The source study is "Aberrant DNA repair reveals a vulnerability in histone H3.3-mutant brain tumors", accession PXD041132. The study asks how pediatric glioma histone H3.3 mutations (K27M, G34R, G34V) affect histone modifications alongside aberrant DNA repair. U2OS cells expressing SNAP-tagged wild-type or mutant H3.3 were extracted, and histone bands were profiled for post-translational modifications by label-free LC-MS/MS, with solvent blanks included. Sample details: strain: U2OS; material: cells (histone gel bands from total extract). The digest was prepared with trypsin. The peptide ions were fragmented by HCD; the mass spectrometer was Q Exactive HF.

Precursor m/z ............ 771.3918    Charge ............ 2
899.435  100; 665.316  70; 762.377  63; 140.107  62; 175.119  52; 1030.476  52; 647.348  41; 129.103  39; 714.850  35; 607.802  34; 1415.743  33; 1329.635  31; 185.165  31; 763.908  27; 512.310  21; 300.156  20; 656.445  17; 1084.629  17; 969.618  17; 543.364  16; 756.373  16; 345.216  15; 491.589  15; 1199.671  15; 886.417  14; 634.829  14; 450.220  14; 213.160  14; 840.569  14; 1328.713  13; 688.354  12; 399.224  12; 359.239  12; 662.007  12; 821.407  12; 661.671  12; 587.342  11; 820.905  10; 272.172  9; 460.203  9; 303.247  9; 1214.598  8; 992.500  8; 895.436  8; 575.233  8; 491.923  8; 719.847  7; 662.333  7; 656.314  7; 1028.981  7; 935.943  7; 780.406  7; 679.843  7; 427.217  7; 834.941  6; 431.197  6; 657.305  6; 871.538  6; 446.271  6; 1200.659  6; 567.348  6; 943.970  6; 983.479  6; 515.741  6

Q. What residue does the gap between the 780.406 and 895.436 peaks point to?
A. The gap is 115.030, which matches aspartate (D), residue mass 115.027.

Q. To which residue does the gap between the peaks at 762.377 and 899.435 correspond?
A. Gap 137.058: histidine (H), residue mass 137.059.

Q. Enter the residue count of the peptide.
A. 13 residues in total.

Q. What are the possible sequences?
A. IVDK[Propionyl]MHDSNTGIR
Match probability: 90%

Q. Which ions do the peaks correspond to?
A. 175.119 = y1; 185.165 = a2; 213.160 = b2; 300.156 = DK[Propionyl] internal; 399.224 = VDK[Propionyl] internal; 431.197 = DK[Propionyl]M internal; 446.271 = y4; 450.220 = y8^2; 512.310 = b4; 515.741 = y9^2; 607.802 = y10^2; 647.348 = y6; 656.314 = y11-H2O^2; 665.316 = y11^2; 714.850 = y12^2; 762.377 = y7; 780.406 = b6; 895.436 = b7; 899.435 = y8; 1030.476 = y9; 1214.598 = y10; 1329.635 = y11

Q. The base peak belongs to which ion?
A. The peak at m/z 899.435 belongs to y8, i.e. the last 8 residues (HDSNTGIR), charge 1+.

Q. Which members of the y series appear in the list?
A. y1, y4, y6, y7, y8, y9, y10, y11 and y12.